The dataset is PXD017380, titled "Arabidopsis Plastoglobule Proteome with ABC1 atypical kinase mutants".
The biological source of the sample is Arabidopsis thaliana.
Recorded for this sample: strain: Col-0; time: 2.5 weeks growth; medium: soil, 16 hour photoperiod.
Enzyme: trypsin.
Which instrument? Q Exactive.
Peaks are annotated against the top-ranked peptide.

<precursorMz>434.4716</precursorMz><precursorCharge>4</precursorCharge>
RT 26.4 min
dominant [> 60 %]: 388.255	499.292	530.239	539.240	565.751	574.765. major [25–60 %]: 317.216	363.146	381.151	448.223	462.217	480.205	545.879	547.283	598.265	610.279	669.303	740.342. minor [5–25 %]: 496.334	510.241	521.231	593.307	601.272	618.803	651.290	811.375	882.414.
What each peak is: 574.765: b10²⁺, 539.240: b9²⁺, 530.239: b9-H2O²⁺, 499.292: y5-NH3, 388.255: y4, 565.751: b10-H2O²⁺, 598.265: int PFHTD, 317.216: y3, 381.151: b3, 669.303: int PFHTDA, 610.279: b11²⁺, 601.272: b11-H2O²⁺
Best hit: EHNVPFHTDAAQAIGK
Confidence: 0.90
Other possibilities: n/a
Mods: none
Precursor mass error: +5.0 ppm
Share of listed intensity explained: 63%
Bonds covered: 6 of 15
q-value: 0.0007
Neutral mass: 1733.857 Da